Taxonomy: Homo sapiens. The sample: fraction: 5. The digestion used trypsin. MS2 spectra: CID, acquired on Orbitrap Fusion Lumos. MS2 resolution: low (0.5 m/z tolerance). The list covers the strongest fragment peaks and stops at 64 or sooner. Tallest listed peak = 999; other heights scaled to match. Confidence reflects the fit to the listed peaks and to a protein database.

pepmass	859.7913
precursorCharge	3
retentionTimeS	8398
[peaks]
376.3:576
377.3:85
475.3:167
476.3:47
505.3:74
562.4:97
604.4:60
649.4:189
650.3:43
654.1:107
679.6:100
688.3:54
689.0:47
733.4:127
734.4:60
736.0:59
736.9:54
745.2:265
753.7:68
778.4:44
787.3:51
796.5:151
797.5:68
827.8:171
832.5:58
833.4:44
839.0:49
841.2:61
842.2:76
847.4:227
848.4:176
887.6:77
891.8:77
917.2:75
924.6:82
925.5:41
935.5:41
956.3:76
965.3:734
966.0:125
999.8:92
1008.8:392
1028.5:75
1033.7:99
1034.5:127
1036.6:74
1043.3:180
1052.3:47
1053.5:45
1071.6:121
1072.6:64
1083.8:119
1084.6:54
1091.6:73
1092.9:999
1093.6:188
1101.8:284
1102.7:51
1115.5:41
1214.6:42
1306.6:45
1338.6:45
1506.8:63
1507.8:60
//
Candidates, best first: {"(+229.16)-DTSSINPFNTSLFQFSSVK(+229.16)": "confident"}
Modified residues: a TMT 6/10/11-plex tag on the N-terminus and a TMT 6/10/11-plex tag on K19
Theoretical neutral mass: 2576.3528 Da
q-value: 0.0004
Protein: DNA excision repair protein ERCC-6-like (ERCC6L, Q2NKX8)
Protein positions: 1039-1057
Precursor neutral mass: 2576.352 Da
Stretches of unproven order: D1-I5, P7-F8, N9-T10, S11-L12
Marked peaks: 376.3 [y1] | 377.3 [y1 M+1] | 475.3 [y2] | 476.3 [y2 M+1] | 505.3 [a3] | 562.4 [y3] | 649.4 [y4] | 650.3 [y4 M+1] | 654.1 [b10²⁺] | 733.4 [b5] | 734.4 [b5 M+1] | 745.2 [b12-H2O²⁺] | 778.4 [y5-H2O] | 796.5 [y5] | 797.5 [y5 M+1] | 827.8 [b13²⁺] | 847.4 [b6] | 924.6 [y6] | 925.5 [y6 M+1] | 965.3 [b15²⁺] | 999.8 [b16-H2O²⁺] | 1008.8 [b16²⁺] | 1043.3 [b17-H2O²⁺] | 1071.6 [y7] | 1072.6 [y7 M+1] | 1091.6 [b8] | 1092.9 [b18-H2O²⁺] | 1101.8 [b18²⁺] | 1306.6 [b10] | 1506.8 [b12] | 1507.8 [b12 M+1]